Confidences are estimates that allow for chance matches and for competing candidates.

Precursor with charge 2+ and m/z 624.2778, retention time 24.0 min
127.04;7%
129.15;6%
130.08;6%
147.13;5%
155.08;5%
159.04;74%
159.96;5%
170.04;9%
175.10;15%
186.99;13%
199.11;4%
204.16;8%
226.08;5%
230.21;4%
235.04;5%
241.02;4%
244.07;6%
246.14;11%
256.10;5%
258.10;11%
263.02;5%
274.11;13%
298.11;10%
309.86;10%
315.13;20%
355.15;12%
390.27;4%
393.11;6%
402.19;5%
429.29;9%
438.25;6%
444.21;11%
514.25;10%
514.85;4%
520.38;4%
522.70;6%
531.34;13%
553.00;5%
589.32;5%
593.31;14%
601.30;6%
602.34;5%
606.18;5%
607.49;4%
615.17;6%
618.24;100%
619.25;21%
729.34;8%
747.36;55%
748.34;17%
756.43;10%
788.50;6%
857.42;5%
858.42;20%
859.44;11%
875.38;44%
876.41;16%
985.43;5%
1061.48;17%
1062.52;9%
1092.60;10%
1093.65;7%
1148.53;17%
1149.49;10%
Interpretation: VSWQEPQCDR - secure, 99%
Modifications: none
Formula: C52H78N16O18S
Calculated mass: 1246.5401 Da
Cleavages seen: 7 of 9
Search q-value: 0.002
From protein: Integrin beta-4 (Itgb4, A2A863)
Observed mass: 1246.541 Da
Stretches of unproven order: P6-Q7, C8-D9
Explained peaks:
ion	m/z
y5	618.24
y6	747.36
y7	875.38
y5 isotope	619.25
y7-NH3	858.42
y8	1061.48
y6 isotope	748.34
y9	1148.53
y7 isotope	876.41
y1	175.10
b2	186.99
y8 2+	531.34
b3-H2O	355.15
y7-NH3 isotope	859.44
y9 isotope	1149.49
y5 2+	309.86
y7-H2O 2+	429.29
y8 isotope	1062.52
y6-H2O	729.34
y7 2+	438.25
y3	393.11
y5-NH3	601.30
y7-H2O	857.42

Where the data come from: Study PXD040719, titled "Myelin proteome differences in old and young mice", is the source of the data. Sample species: Mus musculus. Experimental condition: strain: C57BL/6J; material: sciatic nerve myelin fraction (pooled nerves); extract: myelin isolated by sucrose gradient ultracentrifugation. Protein digestion was performed with trypsin. Instrument: Orbitrap Fusion Lumos (fragmentation by HCD). Expect fragment mass errors of up to 0.5 m/z.